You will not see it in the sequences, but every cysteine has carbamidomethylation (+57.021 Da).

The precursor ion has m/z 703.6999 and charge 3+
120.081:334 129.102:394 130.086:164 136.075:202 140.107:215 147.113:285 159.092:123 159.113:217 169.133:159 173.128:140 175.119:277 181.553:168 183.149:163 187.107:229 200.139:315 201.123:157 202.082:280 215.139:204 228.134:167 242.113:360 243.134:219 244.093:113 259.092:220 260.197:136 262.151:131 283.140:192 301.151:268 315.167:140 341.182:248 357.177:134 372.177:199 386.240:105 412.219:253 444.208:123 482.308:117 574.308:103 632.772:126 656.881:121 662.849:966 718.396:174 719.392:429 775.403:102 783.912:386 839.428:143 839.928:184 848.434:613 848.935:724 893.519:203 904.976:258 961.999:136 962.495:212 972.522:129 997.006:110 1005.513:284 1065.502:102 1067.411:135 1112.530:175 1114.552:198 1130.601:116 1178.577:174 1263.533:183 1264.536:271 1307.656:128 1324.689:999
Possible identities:
1) VSNLEELPLNEYREYIK: 0.99
Mods: none
Formula: C95H149N23O31
Theoretical neutral mass: 2108.0790 Da
Mass error: -0.5 ppm
Explained intensity: 67%
Bonds covered: 10 of 16
Protein's organism: Homo sapiens
Observed mass: 2108.078 Da
Labelled peaks:
129.102 y_1-H2O
130.086 y_1-NH3
136.075 Y immonium
147.113 y_1
159.113 a_2
187.107 b_2
200.139 internal-NL-CO
202.082 internal-SN
215.139 internal-LE-CO
228.134 internal-NL
243.134 internal-LE
244.093 internal-NE
259.092 internal-EE
260.197 y_2
283.140 b_3-H2O
301.151 b_3
315.167 internal-SNL
357.177 internal-NLE
372.177 internal-LEE
444.208 internal-SNLE
662.849 y_10^2
719.392 y_11^2
775.403 y_12-NH3^2
783.912 y_12^2
839.428 y_13-H2O^2
839.928 y_13-H2O^2 isotope
848.434 y_13^2
848.935 y_13^2 isotope
904.976 y_14^2
961.999 y_15^2
962.495 y_15^2 isotope
997.006 y_16-NH3^2
1005.513 y_16^2
1114.552 y_8
1307.656 y_10-NH3
1324.689 y_10

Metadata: Organisms in this study: Escherichia coli and Homo sapiens. Live, formaldehyde-fixed or fixed+permeabilized A549 cells labeled with 1 mM NHS ester for 30 min, Tris-quenched, formaldehyde reversed by boiling, SP3 cleanup, trypsin digest, C18 ZipTip; nanoLC C18 50 cm, Orbitrap Eclipse DDA stepped HCD. Recorded for this sample: strain: A549; material: cells; treatment: no fixation; dose: 1 mM labeling reagent; time: 30 min labeling; medium: Ham's F-12K with 10% FBS. Cleavage enzyme: trypsin. Fragmentation: HCD; instrument: Orbitrap Eclipse.